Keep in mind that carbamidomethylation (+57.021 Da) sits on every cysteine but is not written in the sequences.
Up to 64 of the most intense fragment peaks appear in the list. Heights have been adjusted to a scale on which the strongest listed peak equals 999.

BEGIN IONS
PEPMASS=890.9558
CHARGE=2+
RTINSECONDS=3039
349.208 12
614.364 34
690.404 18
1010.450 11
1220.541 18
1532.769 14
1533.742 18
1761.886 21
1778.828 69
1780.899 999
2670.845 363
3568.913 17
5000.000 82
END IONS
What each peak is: 349.208 [y3+ +TTK], 690.404 [y6+ +ELV], 1220.541 [b10+], 1533.742 [b13+ +LVT], 1780.899 [prec+]
Leading candidate: LEELGRDYDELVTTK (fairly confident)
Mods: none | Molecular formula: C77H125N19O29 | Monoisotopic mass: 1779.8891 Da | Backbone bonds with an ion: 4 of 14 | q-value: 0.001 | Measured neutral mass: 1779.897 Da | Order taken from the database: L1-D9, L11-V12, T14-K15

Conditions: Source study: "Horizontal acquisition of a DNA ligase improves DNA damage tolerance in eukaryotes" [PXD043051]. Sample origin: Adineta vaga. Sample details: material: whole animal soluble protein extract. Protease used: trypsin. MS instrument: timsTOF Pro.